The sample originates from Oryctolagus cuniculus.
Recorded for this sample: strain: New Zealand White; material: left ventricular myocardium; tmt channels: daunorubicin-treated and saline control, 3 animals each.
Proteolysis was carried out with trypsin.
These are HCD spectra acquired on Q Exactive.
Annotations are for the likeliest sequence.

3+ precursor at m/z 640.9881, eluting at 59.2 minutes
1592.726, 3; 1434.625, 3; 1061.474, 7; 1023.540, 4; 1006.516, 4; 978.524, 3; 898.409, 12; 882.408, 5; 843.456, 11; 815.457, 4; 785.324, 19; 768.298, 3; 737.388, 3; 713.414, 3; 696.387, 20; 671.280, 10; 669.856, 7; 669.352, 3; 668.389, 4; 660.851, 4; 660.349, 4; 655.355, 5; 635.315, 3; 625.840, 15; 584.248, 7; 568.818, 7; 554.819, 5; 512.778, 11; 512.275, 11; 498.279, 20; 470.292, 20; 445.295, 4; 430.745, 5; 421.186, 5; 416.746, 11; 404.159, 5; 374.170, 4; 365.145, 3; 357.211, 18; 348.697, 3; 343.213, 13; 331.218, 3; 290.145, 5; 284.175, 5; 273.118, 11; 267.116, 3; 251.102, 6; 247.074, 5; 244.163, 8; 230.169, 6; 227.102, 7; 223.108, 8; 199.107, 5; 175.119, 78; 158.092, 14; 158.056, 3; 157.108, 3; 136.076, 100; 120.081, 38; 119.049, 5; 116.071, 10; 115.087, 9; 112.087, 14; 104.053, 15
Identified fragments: y1+ = 175.12; y2+ = 290.15; y3+ = 421.19; y4+ = 584.25; y5+ = 671.28; y6+ = 785.32; y7+ = 898.41; y8+ = 1061.47; y11+ = 1434.63; b1+ = 331.22; b2++ = 244.16; b4+ = 713.41; b4++ = 357.21; b5++ = 430.75; b6+ = 1023.54; b6++ = 512.28; b7++ = 568.82; b8++ = 625.84; b9++ = 669.35; y1-H2O+ = 157.11; y1-NH3+ = 158.09; y2-NH3+ = 273.12; y3-NH3+ = 404.16; y6-NH3+ = 768.30; b2-NH3+ = 470.29; b3-NH3++ = 284.18; b4-NH3+ = 696.39; b4-NH3++ = 348.70; b5-NH3+ = 843.46; b6-NH3+ = 1006.52; b9-H2O++ = 660.35; prec-NH3+++ = 635.32; int(PE-CO) = 199.11; int(SY-CO) = 223.11; int(PE) = 227.10; int(MD) = 247.07; int(SY) = 251.10; int(NSY) = 365.15; int(PEF) = 374.17; imm. M = 104.05; imm. R-NH3 = 112.09; imm. F = 120.08; imm. Y = 136.08; whole tag = 230.17; b6++ iso1 = 512.78; b9-H2O++ iso1 = 660.85
Proposed peptide: (tmt)-TRPEFYLNSYMDR
How sure: 99%
Mods: a TMT 6/10/11-plex tag on the N-terminus; Calculated mass: 1919.9403 Da; Precursor error: +1.1 ppm; Backbone bonds with an ion: 11 of 12; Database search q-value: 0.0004; Measured neutral mass: 1919.942 Da; Residues whose order the peaks leave open: P3-E4